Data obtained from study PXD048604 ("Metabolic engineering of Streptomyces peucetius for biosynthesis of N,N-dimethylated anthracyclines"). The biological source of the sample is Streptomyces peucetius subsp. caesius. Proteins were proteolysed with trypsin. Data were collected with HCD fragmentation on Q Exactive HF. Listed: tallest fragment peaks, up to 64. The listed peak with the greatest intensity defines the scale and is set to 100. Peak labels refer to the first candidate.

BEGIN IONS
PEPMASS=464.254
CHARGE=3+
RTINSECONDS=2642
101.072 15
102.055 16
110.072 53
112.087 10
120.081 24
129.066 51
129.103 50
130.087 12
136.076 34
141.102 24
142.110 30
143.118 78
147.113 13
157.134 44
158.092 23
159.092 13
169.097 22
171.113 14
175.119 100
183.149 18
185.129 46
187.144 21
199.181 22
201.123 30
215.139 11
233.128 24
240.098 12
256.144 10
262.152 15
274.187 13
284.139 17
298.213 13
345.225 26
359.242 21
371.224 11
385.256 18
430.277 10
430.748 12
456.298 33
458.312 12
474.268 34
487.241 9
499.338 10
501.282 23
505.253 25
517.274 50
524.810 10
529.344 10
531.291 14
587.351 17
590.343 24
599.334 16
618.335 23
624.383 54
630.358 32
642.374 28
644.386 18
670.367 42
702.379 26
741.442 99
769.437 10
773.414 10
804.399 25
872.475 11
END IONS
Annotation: 175.119 (y1+); 274.187 (y2+); 345.225 (y3+); 474.268 (y4+); 587.351 (y5+); 702.379 (y6+); 773.414 (y7+); 505.253 (b5+); 618.335 (b6+); 804.399 (b8+); 158.092 (y1-NH3+); 487.241 (b5-H2O+); 590.343 (a6+); 102.055 (imm(E)); 112.087 (imm(R-NH3)); 120.081 (imm(F))
Best hit: RFGGSLADLEAVR, 0.99
Mods: none
Calculated mass: 1389.7365 Da
Explained intensity: 25%
Bonds covered: 8 of 12
Protein match: Indole-3-glycerol phosphate synthase (trpC, A0ABY6I6V4)
Organism: Streptomyces peucetius